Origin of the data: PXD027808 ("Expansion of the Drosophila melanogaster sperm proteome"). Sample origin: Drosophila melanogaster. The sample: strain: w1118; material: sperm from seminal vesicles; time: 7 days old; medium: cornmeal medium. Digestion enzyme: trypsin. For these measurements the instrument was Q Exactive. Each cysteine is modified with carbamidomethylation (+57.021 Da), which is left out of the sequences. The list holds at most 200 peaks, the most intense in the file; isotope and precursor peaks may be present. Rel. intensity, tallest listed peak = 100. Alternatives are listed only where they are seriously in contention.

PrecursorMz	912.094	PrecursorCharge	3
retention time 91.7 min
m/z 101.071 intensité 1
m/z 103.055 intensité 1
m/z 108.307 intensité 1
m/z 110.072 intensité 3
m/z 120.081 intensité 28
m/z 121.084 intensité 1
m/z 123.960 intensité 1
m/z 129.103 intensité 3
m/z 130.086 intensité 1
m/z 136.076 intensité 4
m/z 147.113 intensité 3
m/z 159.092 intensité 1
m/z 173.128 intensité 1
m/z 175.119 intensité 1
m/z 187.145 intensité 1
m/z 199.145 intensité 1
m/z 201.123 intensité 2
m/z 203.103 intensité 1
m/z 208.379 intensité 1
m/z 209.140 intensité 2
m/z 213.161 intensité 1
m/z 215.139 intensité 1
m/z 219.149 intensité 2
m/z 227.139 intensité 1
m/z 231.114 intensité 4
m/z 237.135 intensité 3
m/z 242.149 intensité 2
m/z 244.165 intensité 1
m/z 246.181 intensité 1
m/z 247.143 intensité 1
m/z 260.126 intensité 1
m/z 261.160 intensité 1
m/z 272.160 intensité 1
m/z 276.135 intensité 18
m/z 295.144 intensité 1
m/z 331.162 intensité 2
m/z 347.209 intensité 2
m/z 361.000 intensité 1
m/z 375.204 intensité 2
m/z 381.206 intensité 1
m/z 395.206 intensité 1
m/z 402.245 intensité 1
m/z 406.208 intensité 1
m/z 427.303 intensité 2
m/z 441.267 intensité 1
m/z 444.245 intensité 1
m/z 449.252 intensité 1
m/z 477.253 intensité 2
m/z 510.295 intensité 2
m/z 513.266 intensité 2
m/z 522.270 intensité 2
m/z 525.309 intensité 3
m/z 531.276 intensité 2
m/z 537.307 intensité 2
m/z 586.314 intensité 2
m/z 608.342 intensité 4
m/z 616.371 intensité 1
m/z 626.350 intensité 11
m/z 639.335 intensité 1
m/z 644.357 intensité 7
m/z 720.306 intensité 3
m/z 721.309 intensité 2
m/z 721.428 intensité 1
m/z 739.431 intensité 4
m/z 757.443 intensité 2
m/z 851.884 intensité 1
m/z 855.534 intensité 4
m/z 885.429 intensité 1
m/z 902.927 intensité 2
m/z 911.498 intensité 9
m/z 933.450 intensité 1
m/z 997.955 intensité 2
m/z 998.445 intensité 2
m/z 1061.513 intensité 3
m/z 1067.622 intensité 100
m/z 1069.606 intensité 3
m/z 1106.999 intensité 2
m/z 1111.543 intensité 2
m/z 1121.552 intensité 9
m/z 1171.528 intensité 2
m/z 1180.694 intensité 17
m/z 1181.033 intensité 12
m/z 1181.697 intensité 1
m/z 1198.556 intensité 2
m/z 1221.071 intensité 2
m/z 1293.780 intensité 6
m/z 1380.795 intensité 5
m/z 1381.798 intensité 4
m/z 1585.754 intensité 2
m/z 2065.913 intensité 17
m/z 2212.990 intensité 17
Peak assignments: y1 +K = 147.113; y2 +V = 246.181; y4 +YT = 510.295; y5 +E = 639.335; y9 = 1111.543; y16 2+ = 997.955; y17 +A = 2065.913; y18 +F = 2212.990; y18 2+ = 1106.999; b3 +AGF = 276.135; b4 +V = 375.204; b5 +F = 522.270; y1-H2O = 129.103; y1-NH3 = 130.086; y19-H2O 2+ = 1171.528; y20-H2O 2+ = 1221.071; a2 = 101.071; a4 = 347.209; imm(H) = 110.072; imm(F) = 120.081; imm(Y) = 136.076; imm(W) = 159.092; imm(F) isotope = 121.084
What it could be:
1. AGFVFFATDEWHQSEETLEYTVK, probable, 90%
Modifications: none; Formula: C127H176N28O40; Monoisotopic mass: 2733.2599 Da; Share of listed intensity explained: 29%; Bonds covered: 10 of 22; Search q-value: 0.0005; Organism: Drosophila melanogaster; Observed mass: 2733.260 Da; Stretches of unproven order: A1-F3, T8-S14, E15-L18, Y20-T21
Probable co-eluting peptide: ITTGASLIPDLNLIINR (2+), giving y1 = 175.119; b2 = 215.139; y3 = 402.245; b5 = 444.245; b6 = 531.276; b7 = 644.357; b8 = 757.443; y9 = 1067.622